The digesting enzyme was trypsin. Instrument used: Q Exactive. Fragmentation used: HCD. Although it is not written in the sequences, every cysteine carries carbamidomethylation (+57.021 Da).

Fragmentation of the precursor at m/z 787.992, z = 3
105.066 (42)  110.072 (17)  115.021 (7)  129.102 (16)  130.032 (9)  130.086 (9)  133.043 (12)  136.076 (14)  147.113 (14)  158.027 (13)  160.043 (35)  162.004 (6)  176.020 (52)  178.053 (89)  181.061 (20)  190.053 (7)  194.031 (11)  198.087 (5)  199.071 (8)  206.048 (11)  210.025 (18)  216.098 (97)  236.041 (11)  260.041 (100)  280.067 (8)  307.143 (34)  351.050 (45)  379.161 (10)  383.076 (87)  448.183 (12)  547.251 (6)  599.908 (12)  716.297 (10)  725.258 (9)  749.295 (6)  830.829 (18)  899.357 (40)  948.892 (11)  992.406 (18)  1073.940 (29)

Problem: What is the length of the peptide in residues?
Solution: It has 18 residues.

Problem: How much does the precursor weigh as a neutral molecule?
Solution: 2360.954 Da, obtained as 3 × (m/z − 1.00728).

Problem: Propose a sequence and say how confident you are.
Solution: SQYSVHYNRVCQDECECK (prob. 0.99)

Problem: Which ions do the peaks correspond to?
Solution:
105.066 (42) [n/a]  110.072 (17) [immonium H]  115.021 (7) [n/a]  129.102 (16) [y_1-H2O]  130.032 (9) [n/a]  130.086 (9) [y_1-NH3]  133.043 (12) [immonium C(cam)]  136.076 (14) [immonium Y]  147.113 (14) [y_1]  158.027 (13) [n/a]  160.043 (35) [n/a]  162.004 (6) [n/a]  176.020 (52) [n/a]  178.053 (89) [n/a]  181.061 (20) [n/a]  190.053 (7) [n/a]  194.031 (11) [n/a]  198.087 (5) [b_2-H2O]  199.071 (8) [b_2-NH3]  206.048 (11) [n/a]  210.025 (18) [n/a]  216.098 (97) [b_2]  236.041 (11) [n/a]  260.041 (100) [n/a]  280.067 (8) [n/a]  307.143 (34) [y_2]  351.050 (45) [n/a]  379.161 (10) [b_3]  383.076 (87) [n/a]  448.183 (12) [b_4-H2O]  547.251 (6) [b_5-H2O]  599.908 (12) [n/a]  716.297 (10) [y_16^3]  725.258 (9) [y_5]  749.295 (6) [y_11^2]  830.829 (18) [y_12^2]  899.357 (40) [y_13^2]  948.892 (11) [y_14^2]  992.406 (18) [y_15^2]  1073.940 (29) [y_16^2]